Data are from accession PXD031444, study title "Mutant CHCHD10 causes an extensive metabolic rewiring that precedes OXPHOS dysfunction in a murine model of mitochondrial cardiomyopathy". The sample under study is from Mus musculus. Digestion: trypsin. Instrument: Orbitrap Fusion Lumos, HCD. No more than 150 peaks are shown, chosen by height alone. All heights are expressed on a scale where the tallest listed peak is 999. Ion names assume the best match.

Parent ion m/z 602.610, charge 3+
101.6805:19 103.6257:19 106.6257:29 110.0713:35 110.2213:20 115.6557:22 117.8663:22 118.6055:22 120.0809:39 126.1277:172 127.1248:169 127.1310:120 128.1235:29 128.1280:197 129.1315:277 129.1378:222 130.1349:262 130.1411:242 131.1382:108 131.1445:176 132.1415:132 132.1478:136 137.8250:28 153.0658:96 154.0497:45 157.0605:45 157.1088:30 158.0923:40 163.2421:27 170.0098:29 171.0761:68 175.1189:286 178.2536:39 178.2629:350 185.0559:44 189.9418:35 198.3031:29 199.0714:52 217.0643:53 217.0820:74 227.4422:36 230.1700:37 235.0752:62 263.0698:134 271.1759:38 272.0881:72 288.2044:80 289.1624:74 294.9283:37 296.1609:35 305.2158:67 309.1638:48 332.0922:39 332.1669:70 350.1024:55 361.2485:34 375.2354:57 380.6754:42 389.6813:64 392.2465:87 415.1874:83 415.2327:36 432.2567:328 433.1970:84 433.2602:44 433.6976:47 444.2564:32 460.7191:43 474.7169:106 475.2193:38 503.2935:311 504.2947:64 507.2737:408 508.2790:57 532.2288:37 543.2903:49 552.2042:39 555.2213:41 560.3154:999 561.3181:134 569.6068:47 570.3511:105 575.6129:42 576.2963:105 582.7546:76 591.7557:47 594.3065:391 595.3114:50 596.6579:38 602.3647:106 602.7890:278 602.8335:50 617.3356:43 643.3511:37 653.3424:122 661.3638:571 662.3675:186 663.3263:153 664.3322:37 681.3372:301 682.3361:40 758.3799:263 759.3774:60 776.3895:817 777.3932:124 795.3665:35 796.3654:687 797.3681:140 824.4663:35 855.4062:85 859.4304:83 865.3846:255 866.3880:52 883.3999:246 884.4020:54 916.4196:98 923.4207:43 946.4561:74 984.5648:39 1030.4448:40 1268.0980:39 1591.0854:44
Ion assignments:
  560.32 y6
  776.39 y8
  796.37 b5
  661.36 y7
  507.27 b2
  594.31 b3
  432.26 y4
  503.29 y5
  681.34 b4
  175.12 y1
  129.13 tag reporter
  758.38 y8-H2O
  130.13 tag reporter
  865.38 b6-H2O
  883.40 b6
  130.14 tag reporter
  129.14 tag reporter
  128.13 tag reporter
  662.37 y7 isotope
  131.14 tag reporter
  126.13 tag reporter
  127.12 tag reporter
  663.33 b4-H2O
  797.37 b5 isotope
  132.15 tag reporter
  263.07 int. M(ox)D
  561.32 y6 isotope
  132.14 tag reporter
  777.39 y8 isotope
  653.34 a4
  127.13 tag reporter
  131.14 tag reporter
  576.30 b3-H2O
  392.25 b1
  855.41 a6
  859.43 y9-CH4SO
  288.20 y2
  217.08 int. DT
  946.46 y10-CH4SO
  305.22 intact tag
  504.29 y5 isotope
  235.08 int. SM(ox)
  759.38 y8-H2O isotope
  375.24 y3
  508.28 b2 isotope
  350.10 int. DSM(ox)
  884.40 b6 isotope
  217.06 int. SM(ox)-H2O
  866.39 b6-H2O isotope
  199.07 int. DT-H2O
  595.31 b3 isotope
  543.29 y6-NH3
  433.26 y4 isotope
  923.42 y9
  682.34 b4 isotope
  158.09 y1-NH3
  332.09 int. DSM(ox)-H2O
  271.18 y2-NH3
  664.33 b4-H2O isotope
  643.35 y7-H2O
  415.23 y4-NH3
  157.11 y1-H2O
  128.12 tag reporter
Peptide: (tmtpro)-SDSSDSM(ox)DTGAGSIR (99%)
Modifications: a TMTpro tag on the N-terminus and oxidation on M7
Monoisotopic mass: 1804.8070 Da
Explained intensity: 76%
Backbone bonds with an ion: 14 of 14
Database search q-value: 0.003
Neutral mass: 1804.808 Da
Cleavage: one end was not made by the enzyme
Residues the ladder does not order: none